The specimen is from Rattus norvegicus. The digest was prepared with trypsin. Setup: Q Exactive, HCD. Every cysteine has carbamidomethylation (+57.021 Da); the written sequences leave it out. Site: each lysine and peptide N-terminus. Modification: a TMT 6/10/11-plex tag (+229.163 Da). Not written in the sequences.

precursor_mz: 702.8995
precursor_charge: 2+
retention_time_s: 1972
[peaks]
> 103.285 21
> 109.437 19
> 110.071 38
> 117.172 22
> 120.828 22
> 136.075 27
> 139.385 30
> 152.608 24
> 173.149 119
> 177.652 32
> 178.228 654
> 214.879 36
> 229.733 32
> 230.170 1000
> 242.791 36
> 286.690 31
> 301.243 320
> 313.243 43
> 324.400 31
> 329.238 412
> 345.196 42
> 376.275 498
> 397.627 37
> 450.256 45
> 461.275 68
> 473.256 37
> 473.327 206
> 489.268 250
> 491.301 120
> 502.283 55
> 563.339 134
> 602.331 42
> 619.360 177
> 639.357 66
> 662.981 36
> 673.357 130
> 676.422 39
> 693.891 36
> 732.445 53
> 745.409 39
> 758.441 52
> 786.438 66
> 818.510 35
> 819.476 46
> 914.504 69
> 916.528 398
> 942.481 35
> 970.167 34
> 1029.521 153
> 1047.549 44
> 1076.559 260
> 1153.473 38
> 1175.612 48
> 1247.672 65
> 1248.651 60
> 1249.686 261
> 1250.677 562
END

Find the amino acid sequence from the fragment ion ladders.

The precursor appears at m/z 702.8995 with charge 2+; its neutral mass is 1403.784 Da.

y fragments, read from the C-terminus, starting with one water and one proton (19.018):
y1 376.275: +357.257 = K(+229.16)
y2 491.301: +115.026 = D
y3 619.360: +128.059 = Q
y4 732.445: +113.085 = L/I
y5 819.476: +87.031 = S
y6 916.528: +97.052 = P
y7 1076.559: +160.031 = C(+57.02)
From the last y ion to the intact peptide (MH+): 328.23 = V with the terminal +229.16

b series read N-terminus first; origin at a proton (1.007):
b1 329.238: +328.231 = V with the terminal +229.16
b2 489.268: +160.030 = C(+57.02)
b4 673.357: +184.089 = possibly P + S (order not shown)
b5 786.438: +113.081 = L/I
b6 914.504: +128.066 = Q
b7 1029.521: +115.017 = D
The last b ion falls 357.26 short of MH+ minus water, which corresponds to K(+229.16)

Answer: the peptide is VCPSLQDK, with calculated mass 1403.785 Da. The masses do not tell L from I, so that choice is not read from the ladders.

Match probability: 0.99
Fragment assignments:
230.17 → tag ion
376.28 → y1
329.24 → b1
916.53 → y6
301.24 → a1
1076.56 → y7
489.27 → b2
619.36 → y3
1029.52 → b7
673.36 → b4
491.30 → y2
914.50 → b6
461.28 → a2
786.44 → b5
732.45 → y4
758.44 → a5
819.48 → y5
450.26 → y6-NH3++
602.33 → y3-NH3
693.89 → precursor-H2O++